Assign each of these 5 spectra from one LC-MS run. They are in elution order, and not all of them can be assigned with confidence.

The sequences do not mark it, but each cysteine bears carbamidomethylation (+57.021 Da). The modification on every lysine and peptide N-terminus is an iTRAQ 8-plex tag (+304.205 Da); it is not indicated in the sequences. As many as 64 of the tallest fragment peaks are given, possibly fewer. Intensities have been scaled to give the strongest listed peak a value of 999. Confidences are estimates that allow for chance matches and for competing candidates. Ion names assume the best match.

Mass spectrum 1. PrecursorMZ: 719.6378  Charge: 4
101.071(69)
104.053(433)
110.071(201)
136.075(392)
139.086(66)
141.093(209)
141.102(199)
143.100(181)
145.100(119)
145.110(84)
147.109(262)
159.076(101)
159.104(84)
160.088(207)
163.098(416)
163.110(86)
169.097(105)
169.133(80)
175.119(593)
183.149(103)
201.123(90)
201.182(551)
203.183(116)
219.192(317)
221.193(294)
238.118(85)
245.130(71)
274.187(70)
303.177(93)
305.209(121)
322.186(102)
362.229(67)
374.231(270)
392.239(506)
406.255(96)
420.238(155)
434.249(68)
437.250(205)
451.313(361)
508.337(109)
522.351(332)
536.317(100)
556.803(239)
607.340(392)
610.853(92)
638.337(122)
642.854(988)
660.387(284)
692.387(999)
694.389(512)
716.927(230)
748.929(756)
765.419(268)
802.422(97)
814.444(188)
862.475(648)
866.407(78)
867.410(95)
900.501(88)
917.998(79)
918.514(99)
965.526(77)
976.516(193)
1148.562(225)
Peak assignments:
* 175.119 = y1 +R
* 274.187 = y2 +V
* 437.250 = y3 +Y
* 536.317 = y4 +V
* 694.389 = y6 +SA
* 765.419 = y7 +A
* 862.475 = y8 +P
* 976.516 = y9 +N
* 1148.562 = y11 +GD
* 392.239 = b1 +S
* 607.340 = b9^2
* 642.854 = b10^2 +A
* 692.387 = b11^2 +V
* 748.929 = b12^2 +L
* 814.444 = b13^2 +M
* 141.102 = internal PA-CO
* 159.076 = internal AS
* 169.097 = internal PA
* 245.130 = internal LM
* 104.053 = imm M
* 136.075 = imm Y
* 305.209 = cleaved tag
Ranked matches:
1) SPM[+15.9949]GRPPGLAVLMVGDNPASAVYVR at M+1 | 98%
PTMs: oxidation on M3

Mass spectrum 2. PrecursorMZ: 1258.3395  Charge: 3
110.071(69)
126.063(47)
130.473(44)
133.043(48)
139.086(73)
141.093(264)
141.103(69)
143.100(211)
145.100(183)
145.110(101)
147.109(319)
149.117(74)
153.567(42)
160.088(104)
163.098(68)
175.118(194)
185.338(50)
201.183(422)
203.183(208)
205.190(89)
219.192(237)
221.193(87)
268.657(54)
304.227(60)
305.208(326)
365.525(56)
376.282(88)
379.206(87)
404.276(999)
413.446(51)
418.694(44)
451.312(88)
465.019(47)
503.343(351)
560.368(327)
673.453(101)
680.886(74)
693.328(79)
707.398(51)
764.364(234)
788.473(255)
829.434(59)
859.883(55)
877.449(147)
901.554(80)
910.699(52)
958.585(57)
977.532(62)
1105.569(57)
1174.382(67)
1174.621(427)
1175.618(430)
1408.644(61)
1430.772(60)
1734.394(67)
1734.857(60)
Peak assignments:
* 175.118 = y1 +R
* 379.206 = y3 +GF
* 693.328 = y6 +NAE
* 764.364 = y7 +A
* 877.449 = y8 +I
* 1174.621 = y11 +PTV
* 404.276 = b1 +V
* 503.343 = b2 +V
* 560.368 = b3 +G
* 673.453 = b4 +I
* 788.473 = b5 +D
* 901.554 = b6 +L
* 958.585 = b7 +G
* 376.282 = a1
* 133.043 = imm C(cam)
* 1175.618 = y11 isotope
Ranked matches:
1) VVGIDLGTTNSCVAVMEGGKPTVIANAEGFR at M+2 | 85%
2) VVGIDLGTTN[+0.9840]SCVAVMEGGKPTVIANAEGFR at M+1 | 5%
PTMs: only the fixed ones

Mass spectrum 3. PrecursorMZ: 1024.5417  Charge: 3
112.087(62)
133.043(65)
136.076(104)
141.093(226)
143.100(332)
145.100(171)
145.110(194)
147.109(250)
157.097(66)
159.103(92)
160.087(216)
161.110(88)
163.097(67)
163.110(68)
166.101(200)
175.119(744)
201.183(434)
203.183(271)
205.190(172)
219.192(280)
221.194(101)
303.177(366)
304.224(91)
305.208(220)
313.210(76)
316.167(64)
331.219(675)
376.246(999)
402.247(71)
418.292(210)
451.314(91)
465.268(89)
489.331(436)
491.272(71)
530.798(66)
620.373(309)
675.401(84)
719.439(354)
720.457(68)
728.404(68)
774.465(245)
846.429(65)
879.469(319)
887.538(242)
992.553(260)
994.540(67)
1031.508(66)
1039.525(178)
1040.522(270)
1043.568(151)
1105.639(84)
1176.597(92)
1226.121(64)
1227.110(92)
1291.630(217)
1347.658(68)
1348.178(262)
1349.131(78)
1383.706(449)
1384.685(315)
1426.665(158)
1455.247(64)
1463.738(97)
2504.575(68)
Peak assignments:
* 175.119 = y1 +R
* 331.219 = y2 +R
* 530.798 = y9^2
* 846.429 = y16^2
* 1039.525 = y20^2
* 1347.658 = y25^2
* 376.246 = b1 +A
* 489.331 = b2 +L
* 620.373 = b3 +M
* 719.439 = b4 +V
* 879.469 = b5 +C
* 992.553 = b6 +I
* 313.210 = y2-H2O
* 728.404 = y6-NH3
* 1043.568 = y9-NH3
* 316.167 = internal PFA
* 112.087 = imm R-NH3
* 133.043 = imm C(cam)
Ranked matches:
1) ALMVCIPTTSGTGSEVTPFAVVTDRR at M+2 | 90%
PTMs: only the fixed ones

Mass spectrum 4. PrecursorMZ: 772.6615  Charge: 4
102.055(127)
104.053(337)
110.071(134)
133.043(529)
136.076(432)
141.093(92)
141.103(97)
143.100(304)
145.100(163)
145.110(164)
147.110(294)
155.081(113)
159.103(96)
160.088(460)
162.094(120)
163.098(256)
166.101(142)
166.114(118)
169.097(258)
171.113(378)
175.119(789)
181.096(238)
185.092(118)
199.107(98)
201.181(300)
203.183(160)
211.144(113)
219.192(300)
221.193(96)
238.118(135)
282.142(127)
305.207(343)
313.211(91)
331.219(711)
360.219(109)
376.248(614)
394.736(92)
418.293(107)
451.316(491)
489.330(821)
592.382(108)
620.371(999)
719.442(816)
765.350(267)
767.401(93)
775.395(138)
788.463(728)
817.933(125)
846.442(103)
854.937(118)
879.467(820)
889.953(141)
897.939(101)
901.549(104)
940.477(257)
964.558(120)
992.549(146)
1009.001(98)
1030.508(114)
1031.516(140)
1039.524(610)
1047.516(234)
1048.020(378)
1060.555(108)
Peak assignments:
* 175.119 = y1 +R
* 331.219 = y2 +R
* 166.114 = y2^2
* 767.401 = y14^2
* 817.933 = y15^2 +T
* 846.442 = y16^2 +G
* 889.953 = y17^2 +S
* 940.477 = y18^2 +T
* 1047.516 = y20^2 +P[+15.9949]T
* 376.248 = b1 +A
* 489.330 = b2 +L
* 620.371 = b3 +M
* 719.442 = b4 +V
* 879.467 = b5 +C
* 992.549 = b6 +I
* 313.211 = y2-H2O
* 592.382 = a3
* 964.558 = a6
* 171.113 = internal AV
* 181.096 = internal TP-H2O
* 199.107 = internal TP
* 102.055 = imm E
* 104.053 = imm M
* 133.043 = imm C(cam)
* 1048.020 = y20^2 isotope
Ranked matches:
1) ALMVCIP[+15.9949]TTSGTGSEVTPFAVVTDRR at M+2 | 90%
PTMs: oxidation on P7

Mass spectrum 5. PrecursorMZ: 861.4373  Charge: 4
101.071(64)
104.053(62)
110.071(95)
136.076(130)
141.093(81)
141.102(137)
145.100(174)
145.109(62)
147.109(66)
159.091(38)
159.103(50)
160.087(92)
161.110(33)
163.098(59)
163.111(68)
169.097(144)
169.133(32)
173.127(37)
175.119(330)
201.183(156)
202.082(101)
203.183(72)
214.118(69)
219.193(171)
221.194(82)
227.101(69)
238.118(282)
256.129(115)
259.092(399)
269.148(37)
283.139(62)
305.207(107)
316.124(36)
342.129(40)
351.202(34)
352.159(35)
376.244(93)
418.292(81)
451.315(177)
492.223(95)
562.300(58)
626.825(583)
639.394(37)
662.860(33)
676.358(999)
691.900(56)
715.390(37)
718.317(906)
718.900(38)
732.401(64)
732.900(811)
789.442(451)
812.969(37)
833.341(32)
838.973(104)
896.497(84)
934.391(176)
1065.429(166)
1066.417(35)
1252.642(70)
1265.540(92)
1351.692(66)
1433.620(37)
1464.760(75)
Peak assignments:
* 175.119 = y1 +R
* 492.223 = y4 +MAD
* 718.317 = y6 +PE
* 833.341 = y7 +D
* 934.391 = y8 +T
* 376.244 = b1 +A
* 562.300 = b7^2
* 1252.642 = b8 +E
* 626.825 = b8^2
* 1351.692 = b9 +V
* 676.358 = b9^2
* 732.900 = b10^2 +I
* 789.442 = b11^2 +L
* 838.973 = b12^2 +V
* 141.102 = internal PA-CO
* 169.097 = internal PA
* 202.082 = internal NS
* 214.118 = internal VN
* 227.101 = internal PE
* 238.118 = internal PAS-H2O
* 256.129 = internal PAS
* 259.092 = internal EE
* 283.139 = internal NPA
* 316.124 = internal NSN
* 342.129 = internal DPE
* 104.053 = imm M
* 136.076 = imm Y
Ranked matches:
1) ALREEGYEVILVNSNPASIM[+15.9949]TDPEMADR at M+2 | 40%
2) ALREEGYEVILVNSNP[+15.9949]ASIMTDPEMADR at M+2 | 30%
3) ALREEGYEVILVN[+0.9840]SNPASIM[+15.9949]TDPEMADR at M+1 | 15%

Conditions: Sampled organism(s): Microcystis aeruginosa. The study asks how phosphorus limitation changes the proteome of the bloom-forming cyanobacterium Microcystis aeruginosa FACHB-905 and its microcystin production. Cultures were grown for 7 days at 5.4, 0.054 or 0 mg/L phosphorus, and biological replicates were combined in one 8-plex iTRAQ experiment. The runs are the 15 SCX fractions of that single labelled mixture. Cells ground in liquid nitrogen, TCA/acetone precipitation, SDT lysis, FASP trypsin digestion, 8-plex iTRAQ labelling, pooled, SCX fractionation into 15 fractions, C18 nanoLC-MS/MS (60 min) on Q Exactive, positive mode, top-10 HCD. Sample conditions: strain: FACHB-905; material: cells; medium: BG-11 with varied phosphorus; time: 7 days; mixed conditions: phosphorus 5.4 mg/L (2 replicates), 0.054 mg/L (3 replicates), 0 mg/L (3 replicates); fraction: SCX fraction 8. The peptides result from digestion with trypsin. Spectra were recorded on Q Exactive HF using HCD fragmentation.